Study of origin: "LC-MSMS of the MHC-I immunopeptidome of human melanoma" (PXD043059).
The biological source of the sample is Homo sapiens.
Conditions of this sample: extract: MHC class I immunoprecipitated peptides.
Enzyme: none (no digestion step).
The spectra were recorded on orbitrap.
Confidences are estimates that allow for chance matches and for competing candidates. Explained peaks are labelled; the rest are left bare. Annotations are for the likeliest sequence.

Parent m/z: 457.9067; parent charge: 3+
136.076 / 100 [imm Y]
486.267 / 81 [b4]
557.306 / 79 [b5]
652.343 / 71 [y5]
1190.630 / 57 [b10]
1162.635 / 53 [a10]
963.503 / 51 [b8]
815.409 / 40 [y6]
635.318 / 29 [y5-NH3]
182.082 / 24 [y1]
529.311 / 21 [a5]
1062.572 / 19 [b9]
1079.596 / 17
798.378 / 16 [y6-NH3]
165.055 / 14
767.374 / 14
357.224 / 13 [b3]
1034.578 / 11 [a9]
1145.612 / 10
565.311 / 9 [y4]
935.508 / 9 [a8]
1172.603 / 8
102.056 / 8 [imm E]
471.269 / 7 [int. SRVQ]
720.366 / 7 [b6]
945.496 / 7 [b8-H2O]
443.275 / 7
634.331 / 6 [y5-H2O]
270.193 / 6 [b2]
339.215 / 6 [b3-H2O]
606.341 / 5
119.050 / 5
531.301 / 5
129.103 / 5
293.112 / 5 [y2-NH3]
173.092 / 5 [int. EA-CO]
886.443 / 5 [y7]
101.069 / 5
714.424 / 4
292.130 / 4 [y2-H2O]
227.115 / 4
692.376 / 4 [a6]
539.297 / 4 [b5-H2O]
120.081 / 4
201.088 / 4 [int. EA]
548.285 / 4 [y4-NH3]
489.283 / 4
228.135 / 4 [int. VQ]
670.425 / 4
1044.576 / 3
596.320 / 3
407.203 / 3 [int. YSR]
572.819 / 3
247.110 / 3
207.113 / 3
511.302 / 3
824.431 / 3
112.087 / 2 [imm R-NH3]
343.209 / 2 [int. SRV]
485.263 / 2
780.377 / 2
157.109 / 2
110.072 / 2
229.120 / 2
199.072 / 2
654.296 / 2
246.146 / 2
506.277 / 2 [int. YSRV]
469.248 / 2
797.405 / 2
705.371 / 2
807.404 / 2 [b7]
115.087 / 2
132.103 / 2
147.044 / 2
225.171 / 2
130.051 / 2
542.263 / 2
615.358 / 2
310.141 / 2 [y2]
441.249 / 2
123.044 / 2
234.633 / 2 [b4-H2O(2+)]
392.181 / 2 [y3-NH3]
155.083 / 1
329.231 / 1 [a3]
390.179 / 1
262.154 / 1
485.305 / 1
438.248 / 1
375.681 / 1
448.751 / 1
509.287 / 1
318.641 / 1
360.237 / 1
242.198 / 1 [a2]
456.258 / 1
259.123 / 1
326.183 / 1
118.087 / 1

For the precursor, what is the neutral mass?
It comes to 1370.698 Da, via (m/z − 1.00728) × 3.

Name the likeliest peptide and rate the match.
  RLSEAYSRVQY [confident]

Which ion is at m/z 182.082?
The ion y1 gives the peak at m/z 182.082; it corresponds to the last residue (Y), charge 1+.

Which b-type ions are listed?
b2, b3, b4, b5, b6, b7, b8, b9 and b10.

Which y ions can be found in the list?
y1, y2, y4, y5, y6 and y7.